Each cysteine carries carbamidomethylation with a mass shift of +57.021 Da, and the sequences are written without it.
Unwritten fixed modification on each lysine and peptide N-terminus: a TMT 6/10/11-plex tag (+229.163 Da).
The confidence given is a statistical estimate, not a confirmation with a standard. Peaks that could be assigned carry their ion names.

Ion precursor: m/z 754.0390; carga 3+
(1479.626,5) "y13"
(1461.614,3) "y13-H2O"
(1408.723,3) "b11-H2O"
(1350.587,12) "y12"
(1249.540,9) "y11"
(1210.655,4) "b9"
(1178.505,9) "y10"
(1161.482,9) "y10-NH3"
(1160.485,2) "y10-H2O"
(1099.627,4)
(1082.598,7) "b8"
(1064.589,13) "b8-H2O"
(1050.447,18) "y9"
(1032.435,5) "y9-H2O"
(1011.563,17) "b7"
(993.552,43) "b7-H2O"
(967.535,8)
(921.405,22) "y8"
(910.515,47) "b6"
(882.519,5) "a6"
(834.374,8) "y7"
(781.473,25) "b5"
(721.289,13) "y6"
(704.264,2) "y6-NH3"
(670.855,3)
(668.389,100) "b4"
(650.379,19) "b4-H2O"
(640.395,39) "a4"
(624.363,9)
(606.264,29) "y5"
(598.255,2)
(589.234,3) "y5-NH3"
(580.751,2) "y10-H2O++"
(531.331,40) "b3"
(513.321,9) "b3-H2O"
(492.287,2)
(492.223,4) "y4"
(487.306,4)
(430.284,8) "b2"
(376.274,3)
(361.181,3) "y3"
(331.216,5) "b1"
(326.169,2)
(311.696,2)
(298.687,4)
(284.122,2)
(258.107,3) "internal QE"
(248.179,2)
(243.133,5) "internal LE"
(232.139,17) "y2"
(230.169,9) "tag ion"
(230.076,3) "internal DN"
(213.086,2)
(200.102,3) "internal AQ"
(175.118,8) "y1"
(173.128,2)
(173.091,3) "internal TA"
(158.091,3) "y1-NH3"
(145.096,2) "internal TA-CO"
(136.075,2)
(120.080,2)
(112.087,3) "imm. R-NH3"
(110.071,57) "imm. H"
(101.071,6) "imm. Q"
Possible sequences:
1) TVTHLETAQESIDNMEGR (prob. 0.99)
PTMs: only the fixed ones | Molecular formula: C90[13C]4H155N26[15N]O35S | Calculated monoisotopic mass: 2259.1004 Da | Precursor error: -2.3 ppm | Intensity explained: 92% | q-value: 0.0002 | Species: Nematostella vectensis | Order taken from the database: none

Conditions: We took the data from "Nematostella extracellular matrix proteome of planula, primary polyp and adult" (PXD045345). The sample was sourced from Nematostella vectensis. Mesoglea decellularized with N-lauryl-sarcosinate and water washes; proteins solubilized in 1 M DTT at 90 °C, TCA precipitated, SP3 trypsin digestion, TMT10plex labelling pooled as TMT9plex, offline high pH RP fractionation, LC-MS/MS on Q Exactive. Conditions of this sample: material: decellularized mesoglea (extracellular matrix). The enzyme used for digestion was trypsin. The spectra were recorded on Q Exactive.